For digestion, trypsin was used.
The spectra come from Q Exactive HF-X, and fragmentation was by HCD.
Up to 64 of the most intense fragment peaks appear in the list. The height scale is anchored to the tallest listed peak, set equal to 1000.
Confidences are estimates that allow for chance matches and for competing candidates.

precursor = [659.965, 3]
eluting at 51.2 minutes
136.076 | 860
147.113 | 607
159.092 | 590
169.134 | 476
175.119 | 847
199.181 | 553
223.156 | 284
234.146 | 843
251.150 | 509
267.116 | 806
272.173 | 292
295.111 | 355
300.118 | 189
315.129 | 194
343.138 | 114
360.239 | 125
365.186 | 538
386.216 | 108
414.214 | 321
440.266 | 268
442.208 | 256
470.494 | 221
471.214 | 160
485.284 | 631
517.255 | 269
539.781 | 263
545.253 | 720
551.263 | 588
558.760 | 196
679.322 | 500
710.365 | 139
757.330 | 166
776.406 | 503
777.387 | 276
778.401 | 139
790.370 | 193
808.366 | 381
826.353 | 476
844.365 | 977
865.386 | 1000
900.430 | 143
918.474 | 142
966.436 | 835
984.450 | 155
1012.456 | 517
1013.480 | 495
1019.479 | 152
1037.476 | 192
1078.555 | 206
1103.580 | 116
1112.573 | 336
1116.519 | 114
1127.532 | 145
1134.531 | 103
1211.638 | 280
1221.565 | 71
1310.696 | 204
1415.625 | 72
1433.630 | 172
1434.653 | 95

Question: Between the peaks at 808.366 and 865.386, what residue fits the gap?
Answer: Measured gap 57.020 versus residue mass 57.021: a match to glycine (G).

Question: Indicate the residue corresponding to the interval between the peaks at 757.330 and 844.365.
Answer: Gap 87.035: serine (S), residue mass 87.032.

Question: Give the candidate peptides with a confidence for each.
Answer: MYIHPDSPATGEQWMSK
How sure: 0.99

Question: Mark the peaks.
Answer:
  136.076 imm. Y
  147.113 y1
  159.092 imm. W
  223.156 internal-IH-CO
  234.146 y2
  251.150 internal-IH
  267.116 a2
  295.111 b2
  300.118 internal-PDS
  315.129 internal-GEQ
  365.186 y3
  414.214 internal-YIH
  471.214 b8^2
  545.253 b4
  551.263 y4
  558.760 y10-H2O^2
  679.322 y5
  757.330 b6
  808.366 y6
  826.353 b7-H2O
  844.365 b7
  865.386 y7
  966.436 y8
  1012.456 b9
  1037.476 y9
  1116.519 y10-H2O
  1134.531 y10
  1221.565 y11
  1415.625 y13-H2O
  1433.630 y13

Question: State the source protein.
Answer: T-box transcription factor TBX3 (Tbx3, P70324), residues 184 to 200.